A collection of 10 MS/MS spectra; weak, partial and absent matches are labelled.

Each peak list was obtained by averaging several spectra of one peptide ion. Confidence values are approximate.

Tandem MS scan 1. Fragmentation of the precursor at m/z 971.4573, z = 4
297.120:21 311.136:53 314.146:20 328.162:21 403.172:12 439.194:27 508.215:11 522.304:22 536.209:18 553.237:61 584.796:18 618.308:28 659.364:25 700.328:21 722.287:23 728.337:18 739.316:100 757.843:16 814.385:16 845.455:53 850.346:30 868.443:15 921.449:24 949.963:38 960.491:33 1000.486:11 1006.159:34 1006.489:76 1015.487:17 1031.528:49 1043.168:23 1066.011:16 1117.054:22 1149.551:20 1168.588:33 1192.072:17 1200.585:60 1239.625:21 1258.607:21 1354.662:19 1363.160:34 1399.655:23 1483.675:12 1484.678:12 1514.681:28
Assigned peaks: 311.136 -> b3+ | 314.146 -> internal AQN | 328.162 -> internal QAQ | 439.194 -> b4+ | 522.304 -> y4+ | 536.209 -> b5-NH3+ | 553.237 -> b5+ | 584.796 -> y10++ | 659.364 -> y5+ | 700.328 -> y12++ | 722.287 -> b6-NH3+ | 739.316 -> b6+ | 757.843 -> y13++ | 814.385 -> y14++ | 850.346 -> b7-NH3+ | 921.449 -> y16++ | 949.963 -> y17++ | 960.491 -> y8+ | 1006.159 -> y28+++ | 1006.489 -> y28+++ M+1 | 1015.487 -> y18++ | 1031.528 -> y9+ | 1066.011 -> y19++ | 1168.588 -> y10+ | 1192.072 -> y22-NH3++ | 1200.585 -> y22++ | 1239.625 -> y11+ | 1363.160 -> y25++ | 1399.655 -> y12+ | 1483.675 -> b13+ | 1484.678 -> b13+ M+1 | 1514.681 -> y13+
Likeliest peptide: Q(-17.03)QAQNWQPGHPLDPATTMGTLIDC(+57.02)AHADSVHSFIR (99%)
Share of listed intensity explained: 78%; Cleavages seen: 20 of 34

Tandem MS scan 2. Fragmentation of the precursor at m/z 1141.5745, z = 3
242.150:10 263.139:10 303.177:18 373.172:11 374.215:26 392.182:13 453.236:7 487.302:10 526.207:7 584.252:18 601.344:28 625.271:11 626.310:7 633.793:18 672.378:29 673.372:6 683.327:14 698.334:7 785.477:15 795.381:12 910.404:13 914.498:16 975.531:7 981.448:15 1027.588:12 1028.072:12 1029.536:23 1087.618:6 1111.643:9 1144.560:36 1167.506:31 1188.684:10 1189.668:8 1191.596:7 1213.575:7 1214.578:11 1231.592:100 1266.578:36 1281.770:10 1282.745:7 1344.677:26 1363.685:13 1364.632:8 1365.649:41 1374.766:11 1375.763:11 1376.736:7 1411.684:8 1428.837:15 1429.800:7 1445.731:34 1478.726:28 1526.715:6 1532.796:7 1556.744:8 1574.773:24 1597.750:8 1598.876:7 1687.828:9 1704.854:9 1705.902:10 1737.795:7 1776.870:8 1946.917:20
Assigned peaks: 242.150 -> b2+ | 453.236 -> b4-NH3+ | 975.531 -> y8+ | 1191.596 -> y10+ | 1411.684 -> y12+ | 1526.715 -> y13+ | 1597.750 -> y14+
Likeliest peptide: QILDLNPALNFVC(+57.02)IDVAN(+0.98)GYSEHFVQFVAK (60%)

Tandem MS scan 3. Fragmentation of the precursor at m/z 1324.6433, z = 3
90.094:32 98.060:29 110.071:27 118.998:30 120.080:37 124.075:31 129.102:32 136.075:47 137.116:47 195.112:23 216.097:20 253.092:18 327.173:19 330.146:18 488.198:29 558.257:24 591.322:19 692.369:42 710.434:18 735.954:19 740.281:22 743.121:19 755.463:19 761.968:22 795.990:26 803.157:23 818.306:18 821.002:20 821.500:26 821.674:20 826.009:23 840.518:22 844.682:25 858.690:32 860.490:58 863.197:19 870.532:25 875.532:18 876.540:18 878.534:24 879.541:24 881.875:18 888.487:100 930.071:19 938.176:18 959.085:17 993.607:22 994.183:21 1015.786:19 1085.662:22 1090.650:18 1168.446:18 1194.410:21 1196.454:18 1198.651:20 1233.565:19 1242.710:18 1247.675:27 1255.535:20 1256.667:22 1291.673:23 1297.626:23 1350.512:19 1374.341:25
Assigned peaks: 110.071 -> immonium H | 136.075 -> immonium Y | 488.198 -> y4+ | 591.322 -> b5+ | 692.369 -> b6+ | 740.281 -> y6+ | 860.490 -> a8+ | 888.487 -> b8+ | 1198.651 -> b12+
Likeliest peptide: RASYITPVPGGVGPMTVATLIENTLQACVEYHDPQDE (60%)

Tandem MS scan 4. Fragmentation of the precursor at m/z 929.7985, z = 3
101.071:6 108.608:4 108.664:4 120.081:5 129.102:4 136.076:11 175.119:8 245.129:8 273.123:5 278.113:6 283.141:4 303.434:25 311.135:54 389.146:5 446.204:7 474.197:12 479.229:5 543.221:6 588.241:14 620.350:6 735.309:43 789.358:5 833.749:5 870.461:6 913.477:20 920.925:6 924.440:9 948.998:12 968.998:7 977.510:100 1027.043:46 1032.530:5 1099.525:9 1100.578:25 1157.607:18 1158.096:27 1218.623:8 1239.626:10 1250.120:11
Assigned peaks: 101.071 -> immonium Q | 120.081 -> immonium F | 136.076 -> immonium Y | 175.119 -> y1+ | 278.113 -> internal YN | 283.141 -> a3+ | 311.135 -> b3+ | 446.204 -> a4+ | 474.197 -> b4+ | 588.241 -> b5+ | 620.350 -> y11++ | 735.309 -> b6+ | 913.477 -> y16++ | 948.998 -> y17++ | 968.998 -> y18-NH3++ | 977.510 -> y18++ | 1027.043 -> y19++ | 1100.578 -> y20++ | 1157.607 -> y21++ | 1158.096 -> y21++ M+1
Likeliest peptide: Q(-17.03)AQYNFVGASEQLESAHRSVVQTVR (90%)
Share of listed intensity explained: 76%; Cleavages seen: 9 of 24

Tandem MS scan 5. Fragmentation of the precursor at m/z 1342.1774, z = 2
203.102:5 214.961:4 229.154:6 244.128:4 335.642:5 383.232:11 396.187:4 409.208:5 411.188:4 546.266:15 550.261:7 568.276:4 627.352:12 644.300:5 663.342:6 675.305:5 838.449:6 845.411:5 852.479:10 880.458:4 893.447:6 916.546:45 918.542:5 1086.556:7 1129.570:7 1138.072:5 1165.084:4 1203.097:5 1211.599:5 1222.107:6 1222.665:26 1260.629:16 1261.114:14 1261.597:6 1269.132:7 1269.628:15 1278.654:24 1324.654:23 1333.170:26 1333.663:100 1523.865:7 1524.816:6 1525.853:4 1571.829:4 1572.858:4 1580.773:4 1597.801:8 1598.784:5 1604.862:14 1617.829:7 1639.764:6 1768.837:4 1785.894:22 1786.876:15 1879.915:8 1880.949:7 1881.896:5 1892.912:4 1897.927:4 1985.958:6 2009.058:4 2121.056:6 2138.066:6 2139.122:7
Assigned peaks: 244.128 -> y2-H2O+ | 396.187 -> b4-NH3+ | 409.208 -> y3+ | 546.266 -> y4+ | 568.276 -> b6-NH3+ | 675.305 -> y5+ | 845.411 -> y7+ | 880.458 -> b9-H2O+ | 893.447 -> y15++ | 1086.556 -> y9+ | 1129.570 -> b21-NH3++ | 1138.072 -> b21++ | 1203.097 -> b22-NH3++ | 1211.599 -> b22++ | 1260.629 -> b23-NH3++ | 1261.114 -> b23-NH3++ M+1 | 1261.597 -> b23-NH3++ M+2 | 1269.132 -> b23++ | 1269.628 -> y23-NH3++ | 1333.170 -> precursor-H2O++ | 1333.663 -> precursor-NH3++ | 1580.773 -> b15-NH3+ | 1597.801 -> b15+ | 1598.784 -> b15+ M+1 | 1617.829 -> y13+ | 1768.837 -> y15-NH3+ | 1785.894 -> y15+ | 1786.876 -> y15+ M+1 | 1897.927 -> y16-NH3+ | 1985.958 -> y17+ | 2009.058 -> b19+ | 2121.056 -> b20-NH3+ | 2138.066 -> b20+
Likeliest peptide: QLNGATIAEPAPYRDIQGLEHFDK (90%)
Share of listed intensity explained: 55%; Cleavages seen: 10 of 23

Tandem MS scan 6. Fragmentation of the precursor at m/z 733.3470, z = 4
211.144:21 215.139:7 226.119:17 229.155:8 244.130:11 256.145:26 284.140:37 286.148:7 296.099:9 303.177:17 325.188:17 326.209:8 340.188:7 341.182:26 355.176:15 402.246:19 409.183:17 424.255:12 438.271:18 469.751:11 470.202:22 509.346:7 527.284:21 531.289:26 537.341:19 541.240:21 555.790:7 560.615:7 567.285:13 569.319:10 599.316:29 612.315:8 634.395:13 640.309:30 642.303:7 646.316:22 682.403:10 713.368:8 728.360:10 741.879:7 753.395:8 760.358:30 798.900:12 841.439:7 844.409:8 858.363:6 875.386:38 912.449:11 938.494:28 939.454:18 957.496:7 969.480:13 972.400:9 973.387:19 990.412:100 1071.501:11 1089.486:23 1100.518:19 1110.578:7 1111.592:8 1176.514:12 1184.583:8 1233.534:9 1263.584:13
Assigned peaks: 226.119 -> internal GSV-H2O | 244.130 -> internal GSV | 256.145 -> a2+ | 284.140 -> b2+ | 286.148 -> y2-NH3+ | 303.177 -> y2+ | 355.176 -> b3+ | 402.246 -> y3+ | 470.202 -> b4+ | 531.289 -> y4+ | 541.240 -> b5+ | 555.790 -> b10++ | 612.315 -> a6+ | 640.309 -> b6+ | 646.316 -> y5+ | 713.368 -> b13++ | 741.879 -> b14++ | 753.395 -> b7+ | 760.358 -> y6+ | 798.900 -> b15++ | 858.363 -> y7-NH3+ | 875.386 -> y7+ | 912.449 -> b18-H2O++ | 972.400 -> y8-H2O+ | 973.387 -> y8-NH3+ | 990.412 -> y8+ | 1089.486 -> y9+ | 1110.578 -> b10+ | 1111.592 -> b10+ M+1 | 1176.514 -> y10+ | 1233.534 -> y11+
Likeliest peptide: PWADAVISNRPFAGNTGSVDDNDEVQR (99%)
Share of listed intensity explained: 57%; Cleavages seen: 20 of 26

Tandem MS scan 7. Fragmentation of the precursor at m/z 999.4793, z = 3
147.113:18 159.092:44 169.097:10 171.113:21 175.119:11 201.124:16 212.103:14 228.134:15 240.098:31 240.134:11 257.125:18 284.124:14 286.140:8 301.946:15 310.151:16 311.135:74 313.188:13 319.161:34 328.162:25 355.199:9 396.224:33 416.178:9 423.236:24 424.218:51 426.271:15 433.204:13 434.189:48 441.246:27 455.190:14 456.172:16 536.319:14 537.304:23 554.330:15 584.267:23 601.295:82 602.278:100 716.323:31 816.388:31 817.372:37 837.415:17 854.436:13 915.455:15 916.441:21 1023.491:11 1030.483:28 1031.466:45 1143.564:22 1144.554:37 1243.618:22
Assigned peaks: 147.113 -> y1+ | 159.092 -> immonium W | 169.097 -> internal PA | 201.124 -> internal VT | 212.103 -> internal NP | 228.134 -> internal IN | 240.098 -> b2-NH3+ | 257.125 -> b2+ | 284.124 -> internal PAN(+0.98) | 286.140 -> internal GEV | 310.151 -> b3-H2O+ | 311.135 -> b3-NH3+ | 313.188 -> internal QAL | 319.161 -> y3+ | 328.162 -> b3+ | 416.178 -> y4-H2O+ | 423.236 -> b4-H2O+ | 424.218 -> b4-NH3+ | 426.271 -> internal QALI | 434.189 -> y4+ | 441.246 -> b4+ | 456.172 -> internal PAN(+0.98)GD | 536.319 -> b5-H2O+ | 537.304 -> b5-NH3+ | 554.330 -> b5+ | 584.267 -> y6-H2O+ | 602.278 -> y6+ | 716.323 -> y7+ | 817.372 -> y8+ | 837.415 -> b8-NH3+ | 854.436 -> b8+ | 916.441 -> y9+ | 1023.491 -> b9-NH3+ | 1031.466 -> y10+ | 1144.554 -> y11+ | 1243.618 -> y12+
Likeliest peptide: QQALINGEWLDANNGEVIDVTNPAN(+0.98)GDK (65%) / QQALINGEWLDANNGEVIDVTN(+0.98)PANGDK (35%)
Positional isomers that this scan does not fully resolve.

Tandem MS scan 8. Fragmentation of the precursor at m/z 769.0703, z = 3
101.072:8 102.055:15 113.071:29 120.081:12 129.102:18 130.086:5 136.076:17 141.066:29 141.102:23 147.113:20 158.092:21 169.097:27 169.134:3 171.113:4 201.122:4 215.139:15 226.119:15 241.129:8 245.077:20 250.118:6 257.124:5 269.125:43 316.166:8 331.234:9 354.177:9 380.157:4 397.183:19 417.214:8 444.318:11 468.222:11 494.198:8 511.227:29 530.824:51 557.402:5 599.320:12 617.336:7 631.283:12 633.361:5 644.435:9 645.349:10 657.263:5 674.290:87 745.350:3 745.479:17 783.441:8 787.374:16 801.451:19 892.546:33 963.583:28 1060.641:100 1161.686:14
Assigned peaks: 101.072 -> immonium Q | 102.055 -> immonium E | 120.081 -> immonium F | 129.102 -> y1-H2O+ | 130.086 -> y1-NH3+ | 136.076 -> immonium Y | 141.102 -> internal PA-CO | 147.113 -> y1+ | 169.097 -> internal PA | 201.122 -> internal SL | 215.139 -> internal LT | 245.077 -> internal DE | 250.118 -> b2-H2O+ | 257.124 -> internal QQ | 316.166 -> internal PAF | 331.234 -> y3+ | 417.214 -> internal TPAF | 444.318 -> y4+ | 530.824 -> y10++ | 557.402 -> y5+ | 617.336 -> internal PAFTSL | 644.435 -> y6+ | 745.479 -> y7+ | 787.374 -> b6+ | 892.546 -> y8+ | 963.583 -> y9+ | 1060.641 -> y10+ | 1161.686 -> y11+
Likeliest peptide: (+42.01)-PQQN(+0.98)YLDELTPAFTSLLAIK (98%)
Share of listed intensity explained: 57%; Cleavages seen: 11 of 19

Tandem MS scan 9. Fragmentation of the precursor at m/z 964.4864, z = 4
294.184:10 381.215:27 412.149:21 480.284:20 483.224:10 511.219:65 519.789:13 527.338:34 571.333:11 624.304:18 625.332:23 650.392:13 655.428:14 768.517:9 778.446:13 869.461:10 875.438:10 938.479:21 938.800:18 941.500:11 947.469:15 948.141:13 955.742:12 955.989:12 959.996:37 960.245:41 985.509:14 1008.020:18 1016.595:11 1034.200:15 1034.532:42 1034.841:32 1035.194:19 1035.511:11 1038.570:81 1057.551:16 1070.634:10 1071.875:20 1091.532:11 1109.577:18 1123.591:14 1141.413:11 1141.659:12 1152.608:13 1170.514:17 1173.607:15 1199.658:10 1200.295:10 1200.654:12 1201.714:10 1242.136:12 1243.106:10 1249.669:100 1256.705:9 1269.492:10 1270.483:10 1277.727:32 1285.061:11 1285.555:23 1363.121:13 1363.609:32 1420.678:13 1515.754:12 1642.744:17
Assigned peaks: 381.215 -> y11+++ | 412.149 -> b4-H2O+ | 511.219 -> b5-H2O+ | 527.338 -> y5+ | 571.333 -> y11++ | 624.304 -> b6-H2O+ | 655.428 -> y6+ | 768.517 -> y7+ | 947.469 -> y28+++ | 948.141 -> b28+++ | 959.996 -> precursor-H2O++++ | 960.245 -> precursor-NH3++++ | 1008.020 -> y21++ | 1034.200 -> y30+++ | 1034.532 -> y30+++ M+1 | 1057.551 -> y22++ | 1070.634 -> y10+ | 1071.875 -> y31+++ | 1109.577 -> y32+++ | 1141.659 -> y11+ | 1173.607 -> y24++ | 1242.136 -> y25++ | 1256.705 -> y12+ | 1420.678 -> y28++ | 1515.754 -> y15+
Likeliest peptide: QEGN(+0.98)VILFIDELHTMVGAGKADGAMDAGNMLKPALAR (90%)
Share of listed intensity explained: 41%; Cleavages seen: 16 of 36

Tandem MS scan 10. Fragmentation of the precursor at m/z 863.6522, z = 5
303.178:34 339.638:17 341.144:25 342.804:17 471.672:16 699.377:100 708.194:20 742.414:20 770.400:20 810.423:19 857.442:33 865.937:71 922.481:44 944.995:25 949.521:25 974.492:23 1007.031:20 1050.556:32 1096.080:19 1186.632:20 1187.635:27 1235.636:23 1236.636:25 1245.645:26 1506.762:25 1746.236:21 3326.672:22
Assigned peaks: 303.178 -> y2+ | 341.144 -> internal PEN | 699.377 -> y6+ | 742.414 -> b6+ | 810.423 -> y14++ | 857.442 -> b15-NH3++ | 865.937 -> b15++ | 922.481 -> b16++ | 949.521 -> y8+ | 974.492 -> y17++ | 1050.556 -> y9+ | 1186.632 -> b10+ | 1187.635 -> y10+ | 1506.762 -> y13+
Likeliest peptide: Q(-17.03)RLFLTHGHLFGPENLPALNQNDVLVYGHTHLPVAEQR (90%)
Share of listed intensity explained: 65%; Cleavages seen: 12 of 37

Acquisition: In terms of species, the sample is from Escherichia coli. Fragmented using HCD.